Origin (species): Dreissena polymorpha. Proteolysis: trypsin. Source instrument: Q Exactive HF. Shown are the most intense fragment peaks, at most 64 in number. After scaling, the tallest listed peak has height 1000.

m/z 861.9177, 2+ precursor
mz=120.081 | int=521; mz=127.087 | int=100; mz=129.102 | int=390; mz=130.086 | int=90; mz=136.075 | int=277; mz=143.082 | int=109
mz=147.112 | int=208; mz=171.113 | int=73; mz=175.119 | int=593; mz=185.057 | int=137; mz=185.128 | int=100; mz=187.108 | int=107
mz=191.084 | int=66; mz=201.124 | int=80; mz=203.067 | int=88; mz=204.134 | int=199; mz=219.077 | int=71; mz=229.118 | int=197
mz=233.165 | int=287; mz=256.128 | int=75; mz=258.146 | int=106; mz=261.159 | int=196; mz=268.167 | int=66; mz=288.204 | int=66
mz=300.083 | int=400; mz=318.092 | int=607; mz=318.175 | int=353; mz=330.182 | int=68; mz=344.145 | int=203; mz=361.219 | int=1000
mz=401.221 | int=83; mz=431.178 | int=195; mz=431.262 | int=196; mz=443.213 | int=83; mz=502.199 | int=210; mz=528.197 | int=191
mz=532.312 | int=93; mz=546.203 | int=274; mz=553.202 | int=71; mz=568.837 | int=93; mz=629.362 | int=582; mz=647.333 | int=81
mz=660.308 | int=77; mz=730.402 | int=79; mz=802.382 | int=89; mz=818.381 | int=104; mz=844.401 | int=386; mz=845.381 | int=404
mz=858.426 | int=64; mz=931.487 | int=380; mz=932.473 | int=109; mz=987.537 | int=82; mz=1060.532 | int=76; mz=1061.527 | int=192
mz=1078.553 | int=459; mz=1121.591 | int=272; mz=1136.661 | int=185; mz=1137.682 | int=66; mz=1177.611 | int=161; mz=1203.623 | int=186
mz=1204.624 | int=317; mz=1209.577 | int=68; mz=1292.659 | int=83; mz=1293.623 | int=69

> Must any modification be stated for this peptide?
The answer is no.

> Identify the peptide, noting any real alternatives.
1. DSDLDVFSNTPTINGK, probability 90%

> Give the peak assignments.
318.092 b(3)
629.362 y(6)
120.081 imm. F
1078.553 y(10)
300.083 b(3)-H2O
129.102 y(1)-H2O
931.487 y(9)
318.175 y(3)
546.203 b(5)
147.112 y(1)
344.145 int. DLD
204.134 y(2)
229.118 int. DL
431.262 y(4)
431.178 b(4)
1061.527 y(10)-NH3
528.197 b(5)-H2O
1177.611 y(11)
185.057 b(2)-H2O
187.108 y(2)-NH3
532.312 y(5)
130.086 y(1)-NH3
203.067 b(2)
443.213 int. DLDV
1292.659 y(12)
201.124 int. DL-CO
730.402 y(7)
1060.532 y(10)-H2O

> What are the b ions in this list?
b2, b3, b4 and b5.